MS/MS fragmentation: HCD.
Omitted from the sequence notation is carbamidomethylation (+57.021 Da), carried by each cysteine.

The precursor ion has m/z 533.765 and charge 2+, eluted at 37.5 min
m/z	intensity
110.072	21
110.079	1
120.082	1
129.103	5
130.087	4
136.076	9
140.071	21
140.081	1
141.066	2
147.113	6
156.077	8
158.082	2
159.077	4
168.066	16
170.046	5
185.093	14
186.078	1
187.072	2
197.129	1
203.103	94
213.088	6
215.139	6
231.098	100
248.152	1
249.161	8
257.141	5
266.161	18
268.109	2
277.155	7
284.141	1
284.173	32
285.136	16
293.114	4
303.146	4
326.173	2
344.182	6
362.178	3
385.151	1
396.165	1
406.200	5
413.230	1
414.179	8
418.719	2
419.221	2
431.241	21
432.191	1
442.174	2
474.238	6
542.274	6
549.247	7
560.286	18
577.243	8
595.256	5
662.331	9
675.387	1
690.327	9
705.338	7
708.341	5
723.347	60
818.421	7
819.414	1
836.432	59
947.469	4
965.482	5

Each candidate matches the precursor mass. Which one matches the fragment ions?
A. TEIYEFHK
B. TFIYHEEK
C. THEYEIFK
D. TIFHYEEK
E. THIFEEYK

TEIYEFHK, listed as A. The matched b and y ions number 11 for A, 3 for B, 2 for C, 4 for D and 2 for E.

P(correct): 99%
Ion assignments: y1 at 147.113 | y2 at 284.173 | y3 at 431.241 | y4 at 560.286 | y5 at 723.347 | y5^2 at 362.178 | y6 at 836.432 | y6^2 at 418.719 | y7 at 965.482 | b2 at 231.098 | b3 at 344.182 | y1-H2O at 129.103 | y1-NH3 at 130.087 | y2-H2O at 266.161 | y3-H2O at 413.230 | y4-H2O at 542.274 | y5-H2O at 705.338 | y6-H2O at 818.421 | y7-H2O at 947.469 | y7-H2O^2 at 474.238 | b2-H2O at 213.088 | b3-H2O at 326.173 | a2 at 203.103 | internal IY-CO at 249.161 | internal FH-CO at 257.141 | internal IY at 277.155 | internal FH at 285.136 | internal YE at 293.114 | internal EFH-H2O at 396.165 | internal EIY at 406.200 | internal EFH at 414.179 | internal YEFH at 577.243 | imm H at 110.072 | imm F at 120.082 | imm Y at 136.076